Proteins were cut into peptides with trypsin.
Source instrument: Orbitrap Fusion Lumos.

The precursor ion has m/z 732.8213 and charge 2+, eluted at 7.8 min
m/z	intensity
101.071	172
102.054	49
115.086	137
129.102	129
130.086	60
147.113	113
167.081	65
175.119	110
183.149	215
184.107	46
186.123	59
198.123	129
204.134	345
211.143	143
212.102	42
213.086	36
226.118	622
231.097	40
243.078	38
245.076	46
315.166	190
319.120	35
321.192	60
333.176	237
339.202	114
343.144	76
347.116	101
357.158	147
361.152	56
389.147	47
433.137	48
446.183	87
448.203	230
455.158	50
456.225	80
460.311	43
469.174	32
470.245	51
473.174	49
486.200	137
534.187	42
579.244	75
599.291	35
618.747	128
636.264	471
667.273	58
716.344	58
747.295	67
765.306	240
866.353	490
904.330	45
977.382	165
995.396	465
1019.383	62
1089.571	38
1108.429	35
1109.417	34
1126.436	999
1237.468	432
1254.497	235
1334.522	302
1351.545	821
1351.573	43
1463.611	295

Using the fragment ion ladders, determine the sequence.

The 2+ precursor at m/z 732.8213 corresponds to a neutral mass of 1463.628 Da.

y-ion series, C-terminus onward, starting at 19.018 (water plus a proton):
y1 147.113: +128.095 = K
y2 204.134: +57.021 = G
y3 333.176: +129.042 = E
y4 448.203: +115.027 = D
y5 579.244: +131.041 = M
y6 636.264: +57.020 = G
y7 765.306: +129.042 = E
y8 866.353: +101.047 = T
y9 995.396: +129.043 = E
y10 1126.436: +131.040 = M
y11 1254.497: +128.061 = Q
y12 1351.545: +97.048 = P
The gap from the last y ion to the whole peptide (MH+) is 113.09, which corresponds to L/I

b series read N-terminus first; origin at a proton (1.007):
b2 211.143: +210.136 = maybe L/I + P; order not shown
b3 339.202: +128.059 = Q
b4 470.245: +131.043 = M
b5 599.291: +129.046 = E

Answer: the peptide is LPQMETEGMDEGK, with calculated mass 1463.627 Da. The ladders do not distinguish L from I.

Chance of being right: 0.99
Explained peaks: {"101.071": "immonium Q", "102.054": "immonium E", "129.102": "y1-18", "130.086": "y1-17", "147.113": "y1", "183.149": "a2", "186.123": "y2-18", "198.123": "int PQ-28", "204.134": "y2", "211.143": "b2", "213.086": "int ET-18", "226.118": "int PQ", "231.097": "int ET", "245.076": "int DE", "315.166": "y3-18", "321.192": "b3-18", "333.176": "y3", "339.202": "b3", "357.158": "int PQM", "389.147": "int QME", "433.137": "int EGMD", "448.203": "y4", "470.245": "b4", "486.200": "int PQME", "579.244": "y5", "599.291": "b5", "618.747": "y11-18^2", "636.264": "y6", "667.273": "y12-18^2", "747.295": "y7-18", "765.306": "y7", "866.353": "y8", "977.382": "y9-18", "995.396": "y9", "1108.429": "y10-18", "1109.417": "y10-17", "1126.436": "y10", "1237.468": "y11-17", "1254.497": "y11", "1334.522": "y12-17", "1351.545": "y12"}